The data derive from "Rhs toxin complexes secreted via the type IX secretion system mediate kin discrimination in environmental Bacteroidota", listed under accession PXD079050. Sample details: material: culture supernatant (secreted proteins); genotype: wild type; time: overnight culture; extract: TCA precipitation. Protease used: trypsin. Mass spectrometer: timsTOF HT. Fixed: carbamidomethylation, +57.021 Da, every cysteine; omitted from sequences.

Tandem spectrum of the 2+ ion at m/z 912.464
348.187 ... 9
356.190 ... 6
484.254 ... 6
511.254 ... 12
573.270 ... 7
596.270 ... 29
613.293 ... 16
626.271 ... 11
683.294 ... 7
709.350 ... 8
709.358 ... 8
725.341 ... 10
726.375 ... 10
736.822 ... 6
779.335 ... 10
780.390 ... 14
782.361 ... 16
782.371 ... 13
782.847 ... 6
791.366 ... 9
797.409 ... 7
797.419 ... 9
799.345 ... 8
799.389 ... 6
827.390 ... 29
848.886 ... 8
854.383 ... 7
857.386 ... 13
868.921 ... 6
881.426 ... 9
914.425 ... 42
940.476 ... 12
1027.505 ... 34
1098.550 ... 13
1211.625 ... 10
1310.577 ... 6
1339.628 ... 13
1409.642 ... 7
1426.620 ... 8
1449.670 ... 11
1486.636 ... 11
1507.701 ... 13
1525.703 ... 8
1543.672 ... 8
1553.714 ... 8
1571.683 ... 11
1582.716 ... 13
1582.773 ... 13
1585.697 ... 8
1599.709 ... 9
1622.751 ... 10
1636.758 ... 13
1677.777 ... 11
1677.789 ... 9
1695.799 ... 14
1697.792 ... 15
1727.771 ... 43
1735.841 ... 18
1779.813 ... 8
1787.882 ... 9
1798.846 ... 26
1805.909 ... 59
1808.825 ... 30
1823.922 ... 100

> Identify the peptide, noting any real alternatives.
QINQELASLSTQYSNK
Assignment confidence: 99%
Other candidates: n/a

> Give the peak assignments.
1823.922 precursor, 1027.505 y9, 596.270 b5-NH3, 827.390 y7, 613.293 b5, 780.390 b7-NH3, 1582.773 y14, 1098.550 y10, 511.254 y4, 940.476 y8, 1211.625 y11, 726.375 b6, 797.419 b7, 348.187 y3, 1677.789 b15, 709.350 b6-NH3, 484.254 b4, 356.190 b3

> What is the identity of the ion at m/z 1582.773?
m/z 1582.773 is labelled y14, which refers to the last 14 residues (NQELASLSTQYSNK), charge 1+.